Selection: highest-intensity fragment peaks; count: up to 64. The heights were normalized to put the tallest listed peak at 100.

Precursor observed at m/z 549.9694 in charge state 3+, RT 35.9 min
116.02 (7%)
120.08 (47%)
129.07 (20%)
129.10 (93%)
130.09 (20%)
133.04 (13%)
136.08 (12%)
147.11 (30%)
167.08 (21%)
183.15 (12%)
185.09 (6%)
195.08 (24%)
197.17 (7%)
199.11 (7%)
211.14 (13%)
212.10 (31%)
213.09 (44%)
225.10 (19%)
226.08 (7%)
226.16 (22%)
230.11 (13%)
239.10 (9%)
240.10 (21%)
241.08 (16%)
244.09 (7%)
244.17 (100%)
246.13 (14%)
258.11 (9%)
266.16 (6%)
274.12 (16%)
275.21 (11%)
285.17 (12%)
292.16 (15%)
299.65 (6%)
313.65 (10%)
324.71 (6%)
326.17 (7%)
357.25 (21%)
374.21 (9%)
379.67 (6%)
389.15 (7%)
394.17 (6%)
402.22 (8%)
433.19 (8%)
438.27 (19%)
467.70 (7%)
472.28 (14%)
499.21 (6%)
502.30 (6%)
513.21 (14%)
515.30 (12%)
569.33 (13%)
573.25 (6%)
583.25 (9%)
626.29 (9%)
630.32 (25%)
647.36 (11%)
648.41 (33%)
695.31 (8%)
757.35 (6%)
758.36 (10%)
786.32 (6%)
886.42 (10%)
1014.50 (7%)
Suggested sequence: KIC[Carbamidomethyl]LDQQNPLYKK
Assignment confidence: secure
Formula: C73H122N20O21S; Cleavages seen: 7 of 12; Precursor neutral mass: 1646.886 Da; Residues whose order the peaks leave open: K1-C3, Q6-N8, P9-L10
Interpreted peaks:
129.10 → y_1-H2O
648.41 → y_5
147.11 → y_1
630.32 → b_5
130.09 → y_1-NH3
438.27 → y_3
133.04 → immonium C(cam)
515.30 → b_4
136.08 → immonium Y
275.21 → y_2
402.22 → b_3
324.71 → y_5 2+

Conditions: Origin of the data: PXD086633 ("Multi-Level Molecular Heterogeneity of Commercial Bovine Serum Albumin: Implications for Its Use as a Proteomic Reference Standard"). Derived from Bos taurus. Sample conditions: material: commercial serum albumin preparation; commercial source: Merck-Sigma; extract: reduced, carbamidomethylated, trypsin digest. Digest: trypsin. For these measurements the instrument was Q Exactive and fragmentation was done by HCD.